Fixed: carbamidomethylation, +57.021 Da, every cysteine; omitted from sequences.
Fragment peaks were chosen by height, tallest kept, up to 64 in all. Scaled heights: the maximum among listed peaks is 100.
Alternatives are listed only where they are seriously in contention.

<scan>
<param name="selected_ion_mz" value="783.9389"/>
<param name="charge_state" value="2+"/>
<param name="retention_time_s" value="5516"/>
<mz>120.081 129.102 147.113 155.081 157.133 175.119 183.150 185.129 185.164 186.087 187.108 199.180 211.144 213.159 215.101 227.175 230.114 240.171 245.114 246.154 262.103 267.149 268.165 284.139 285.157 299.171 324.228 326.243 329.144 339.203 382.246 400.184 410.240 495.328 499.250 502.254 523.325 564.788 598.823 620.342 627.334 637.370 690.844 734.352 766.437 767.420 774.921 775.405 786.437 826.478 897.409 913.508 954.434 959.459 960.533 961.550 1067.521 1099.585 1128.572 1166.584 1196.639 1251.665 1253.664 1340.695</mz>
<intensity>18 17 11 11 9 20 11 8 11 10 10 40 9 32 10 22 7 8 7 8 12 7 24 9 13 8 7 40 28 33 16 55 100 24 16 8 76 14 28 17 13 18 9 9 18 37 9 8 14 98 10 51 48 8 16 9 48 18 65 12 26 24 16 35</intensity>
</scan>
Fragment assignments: 826.478 [y7]; 913.508 [y8]; 199.180 [a2]; 1340.695 [y12]; 339.203 [internal PQI]; 598.823 [y10²⁺]; 1196.639 [y10]; 227.175 [b2]; 175.119 [y1]; 1099.585 [y9]; 1253.664 [y11]; 627.334 [y11²⁺]; 774.921 [precursor-H2O²⁺]; 246.154 [y2]
Putative IDs:
1. LLSGPWSPQIELAR	very strong, 99%
Mods: none; Precursor mass error: +4.3 ppm; Share of listed intensity explained: 29%; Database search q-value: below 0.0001; Protein: Alkaline phosphatase family protein (DWX27_04390, A0A412PGW8); Protein positions: 424-437; Species: Bacteroides intestinalis; Observed mass: 1565.863 Da
Likely interfering peptide: DVNAVLGYMEQQAK [z=2] - 147.113 [y1]; 215.101 [b2]; 329.144 [b3]; 400.184 [b4]; 499.250 [b5]; 734.352 [y6]; 897.409 [y7]; 954.434 [y8]; 1067.521 [y9]; 1166.584 [y10]

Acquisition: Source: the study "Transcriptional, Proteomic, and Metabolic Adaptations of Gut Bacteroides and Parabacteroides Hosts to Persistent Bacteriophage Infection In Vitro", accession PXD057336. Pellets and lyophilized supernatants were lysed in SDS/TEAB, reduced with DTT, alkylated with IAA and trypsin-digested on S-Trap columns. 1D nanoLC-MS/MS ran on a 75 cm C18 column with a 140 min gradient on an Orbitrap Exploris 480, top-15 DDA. Cleaved with trypsin. Which instrument and fragmentation? Orbitrap Exploris 480 and HCD.